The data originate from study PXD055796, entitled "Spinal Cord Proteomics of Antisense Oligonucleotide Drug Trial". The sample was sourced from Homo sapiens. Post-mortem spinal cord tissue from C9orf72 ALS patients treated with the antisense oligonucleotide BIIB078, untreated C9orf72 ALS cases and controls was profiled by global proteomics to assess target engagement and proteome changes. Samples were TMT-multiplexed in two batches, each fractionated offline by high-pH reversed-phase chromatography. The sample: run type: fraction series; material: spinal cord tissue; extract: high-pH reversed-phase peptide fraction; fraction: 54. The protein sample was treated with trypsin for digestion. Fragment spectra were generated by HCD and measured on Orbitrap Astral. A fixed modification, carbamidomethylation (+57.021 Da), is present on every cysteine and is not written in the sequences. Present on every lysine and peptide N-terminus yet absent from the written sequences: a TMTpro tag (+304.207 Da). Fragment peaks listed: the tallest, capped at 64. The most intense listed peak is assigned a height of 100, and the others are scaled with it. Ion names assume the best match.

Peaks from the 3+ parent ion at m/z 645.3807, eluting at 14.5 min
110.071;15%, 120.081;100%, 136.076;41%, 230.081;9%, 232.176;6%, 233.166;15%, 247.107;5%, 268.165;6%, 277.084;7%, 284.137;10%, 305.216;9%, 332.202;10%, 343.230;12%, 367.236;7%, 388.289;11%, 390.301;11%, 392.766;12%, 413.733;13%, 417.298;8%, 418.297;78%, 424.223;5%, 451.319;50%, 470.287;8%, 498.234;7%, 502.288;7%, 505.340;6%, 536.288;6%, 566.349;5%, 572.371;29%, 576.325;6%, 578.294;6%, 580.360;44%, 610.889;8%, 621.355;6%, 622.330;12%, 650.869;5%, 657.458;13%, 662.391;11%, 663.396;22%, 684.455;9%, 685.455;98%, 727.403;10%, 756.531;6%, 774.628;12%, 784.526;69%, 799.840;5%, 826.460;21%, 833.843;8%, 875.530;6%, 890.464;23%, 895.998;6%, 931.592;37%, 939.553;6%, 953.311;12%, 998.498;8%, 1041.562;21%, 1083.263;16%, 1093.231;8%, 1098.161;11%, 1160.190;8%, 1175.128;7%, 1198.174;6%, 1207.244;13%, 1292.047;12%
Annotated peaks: 451.319: y1 | 580.360: y2 | 727.403: y3 | 890.464: y4 | 418.297: b1 | 572.371: b3 | 685.455: b4 | 784.526: b5 | 931.592: b6 | 663.396: y3-CH4SO | 826.460: y4-CH4SO | 390.301: a1 | 657.458: a4 | 756.531: a5 | 268.165: int(PGL) | 277.084: int(M[Oxidation]E) | 367.236: int(PGLV) | 424.223: int(FLY) | 120.081: imm F | 136.076: imm Y | 305.216: whole tag
Top candidate: LPGLVFLYM[Oxidation]EK - confident
Theoretical neutral mass: 1933.1244 Da
Precursor mass error: -2.1 ppm
Matched intensity: 64%
Bonds covered: 9 of 10
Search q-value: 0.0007
Protein: Prolargin (PRELP, P51888)
Position in protein: 149-159
Stretches of unproven order: P2-G3